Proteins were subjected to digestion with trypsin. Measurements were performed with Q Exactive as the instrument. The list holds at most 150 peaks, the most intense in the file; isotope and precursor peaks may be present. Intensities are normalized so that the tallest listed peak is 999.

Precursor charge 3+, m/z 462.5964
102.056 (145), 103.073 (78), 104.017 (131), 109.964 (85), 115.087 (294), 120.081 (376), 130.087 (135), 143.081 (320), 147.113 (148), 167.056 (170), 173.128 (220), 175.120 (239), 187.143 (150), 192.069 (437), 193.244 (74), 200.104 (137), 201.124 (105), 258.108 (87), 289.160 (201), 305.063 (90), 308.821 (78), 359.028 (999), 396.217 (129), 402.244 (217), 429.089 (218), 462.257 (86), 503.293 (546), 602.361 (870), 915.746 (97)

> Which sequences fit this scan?
1. AASLAQEIVTLNR | 0.99

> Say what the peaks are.
- immonium E, 102.056
- a2+, 115.087
- b2+, 143.081
- SL-CO internal, 173.128
- y1+, 175.120
- AQ internal, 200.104
- SL internal, 201.124
- QE internal, 258.108
- y2+, 289.160
- b5-H2O+, 396.217
- y3+, 402.244
- y4+, 503.293
- y5+, 602.361

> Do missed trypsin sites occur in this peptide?
No.

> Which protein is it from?
DNA primase (dnaG, P05096), residues 588 to 600.